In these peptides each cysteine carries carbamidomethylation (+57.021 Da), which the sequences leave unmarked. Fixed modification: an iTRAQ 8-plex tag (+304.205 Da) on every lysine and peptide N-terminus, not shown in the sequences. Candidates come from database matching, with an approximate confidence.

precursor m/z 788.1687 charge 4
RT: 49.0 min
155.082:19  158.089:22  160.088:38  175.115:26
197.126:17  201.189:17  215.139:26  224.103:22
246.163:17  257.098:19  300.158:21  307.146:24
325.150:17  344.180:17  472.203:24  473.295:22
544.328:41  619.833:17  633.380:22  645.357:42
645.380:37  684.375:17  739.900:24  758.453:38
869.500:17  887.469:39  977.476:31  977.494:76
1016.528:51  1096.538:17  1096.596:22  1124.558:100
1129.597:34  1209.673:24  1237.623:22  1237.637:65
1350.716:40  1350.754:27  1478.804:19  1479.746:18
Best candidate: RGDESQFLLQAPGSTELEELTAQVAR, 0.90
Chemical formula: C128[13C]7H221N38[15N]O47
Bond coverage: 11 of 25
Organism: Mus musculus
Neutral mass: 3148.646 Da
Fragment matches: y1 +R 175.115; y5 544.328; y6 +T 645.357; y7 +L 758.453; y9 +EE 1016.528; y10 +L 1129.597; b6 977.494; b7 +F 1124.558; b8 +L 1237.637; b9 +L 1350.716; b10 +Q 1478.804; b10++ 739.900; y1-NH3 158.089; y8-H2O 869.500; b14-NH3++ 887.469; b25-NH3++ 1479.746; int PG 155.082; int LT-H2O 197.126; int LT 215.139; int TEL 344.180; int PGSTE 472.203

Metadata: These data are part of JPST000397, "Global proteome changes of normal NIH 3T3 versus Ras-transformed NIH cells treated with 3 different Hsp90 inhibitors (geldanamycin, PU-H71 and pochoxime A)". Organism: Mus musculus. Experimental condition: material: cultured fibroblast cells; time: 24 h treatment; medium: DMEM with 10% fetal bovine serum; mixed in run: normal NIH-3T3 and Ras-transformed NIH-3T3 cells treated with vehicle (DMSO), geldanamycin, PU-H71 or pochoxime A. enzyme=trypsin. Analysis was carried out on TripleTOF 5600.